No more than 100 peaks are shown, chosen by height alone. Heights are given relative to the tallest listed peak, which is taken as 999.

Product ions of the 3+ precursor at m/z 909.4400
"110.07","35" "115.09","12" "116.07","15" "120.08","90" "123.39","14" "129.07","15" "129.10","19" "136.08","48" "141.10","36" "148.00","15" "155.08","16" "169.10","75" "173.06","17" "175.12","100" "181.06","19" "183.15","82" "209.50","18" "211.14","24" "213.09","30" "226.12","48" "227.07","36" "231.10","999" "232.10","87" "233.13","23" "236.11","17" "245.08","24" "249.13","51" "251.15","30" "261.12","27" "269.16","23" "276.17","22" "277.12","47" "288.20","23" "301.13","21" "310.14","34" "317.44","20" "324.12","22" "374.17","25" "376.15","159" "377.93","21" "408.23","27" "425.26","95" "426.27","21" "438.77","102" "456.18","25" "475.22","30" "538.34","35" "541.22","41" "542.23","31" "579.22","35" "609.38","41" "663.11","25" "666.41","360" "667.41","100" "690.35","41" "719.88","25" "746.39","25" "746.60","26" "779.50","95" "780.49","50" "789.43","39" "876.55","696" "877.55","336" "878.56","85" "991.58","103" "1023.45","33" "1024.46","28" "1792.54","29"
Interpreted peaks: 175.12 y1 +R; 288.20 y2 +L; 425.26 y3 +H; 538.34 y4 +I; 609.38 y5 +A; 666.41 y6 +G; 779.50 y7 +L; 876.55 y8 +P; 438.77 y8^2+; 991.58 y9 +D; 173.06 b1 +[+43.0058]-E; 456.18 b4 +DPA; 408.23 y3-17; 129.07 int(AG); 141.10 int(PA-28); 169.10 int(PA); 183.15 int(PL-28); 211.14 int(PL); 213.09 int(DP); 226.12 int(PAG); 227.07 int(ED-18); 245.08 int(ED); 251.15 int(LH); 301.13 int(HY); 376.15 int(YDP); 541.22 int(PAGAED); 579.22 int(HYYD); 110.07 immonium H; 136.08 immonium Y; 426.27 y3 isotope; 667.41 y6 isotope; 877.55 y8 isotope; 878.56 y8 2nd isotope
Interpretation: [+43.0058]-EDPAYLHYYDPAGAEDPLGAIHLR, probability 90%
Chemical formula: C123H176N32O39
Calculated mass: 2725.2772 Da
Source protein: Pleckstrin (PLEK, P08567)
Protein positions: 270-293
Species: Homo sapiens

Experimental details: Organism(s): Homo sapiens. The protease here was trypsin. Fragmentation | HCD.